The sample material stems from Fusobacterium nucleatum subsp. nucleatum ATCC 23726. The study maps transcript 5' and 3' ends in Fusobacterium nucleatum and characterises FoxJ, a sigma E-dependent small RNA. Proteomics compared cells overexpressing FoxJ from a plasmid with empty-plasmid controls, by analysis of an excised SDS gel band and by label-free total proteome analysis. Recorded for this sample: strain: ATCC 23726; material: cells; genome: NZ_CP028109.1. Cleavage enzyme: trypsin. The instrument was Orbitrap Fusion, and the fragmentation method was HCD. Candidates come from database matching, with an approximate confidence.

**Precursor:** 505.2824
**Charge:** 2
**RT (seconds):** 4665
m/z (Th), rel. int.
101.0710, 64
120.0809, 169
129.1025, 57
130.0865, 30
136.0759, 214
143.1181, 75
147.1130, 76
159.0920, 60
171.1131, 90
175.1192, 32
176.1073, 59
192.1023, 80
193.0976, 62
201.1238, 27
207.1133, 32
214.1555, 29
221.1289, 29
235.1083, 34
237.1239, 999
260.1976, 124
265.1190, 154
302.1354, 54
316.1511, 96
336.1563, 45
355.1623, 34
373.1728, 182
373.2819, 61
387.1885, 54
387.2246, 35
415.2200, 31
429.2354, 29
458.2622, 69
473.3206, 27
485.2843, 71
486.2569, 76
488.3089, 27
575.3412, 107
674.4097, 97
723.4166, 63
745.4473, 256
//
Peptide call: TYAVSDILK
ID confidence: secure
Modifications: none
Elemental formula: C46H76N10O15
Calculated mass: 1008.5492 Da
Precursor error: +1.1 ppm
Intensity explained: 73%
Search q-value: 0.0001
Protein match: SpoIID/LytB domain protein (HMPREF0397_1364, D5RDS9)
Protein positions: 442-450
Organism: Fusobacterium nucleatum
Precursor neutral mass: 1008.550 Da
Peak annotations: a2 237.1239, y7 745.4473, immonium Y 136.0759, internal AVSD 373.1728, b2 265.1190, y2 260.1976, y5 575.3412, y6 674.4097, internal SDI 316.1511, internal AV 171.1131, y1 147.1130, internal AV-CO 143.1181, y3 373.2819, y1-H2O 129.1025, internal VSD 302.1354, b3 336.1563, internal YA 235.1083, internal YA-CO 207.1133, internal VSDI 415.2200, y1-NH3 130.0865, internal SDIL 429.2354, y4 488.3089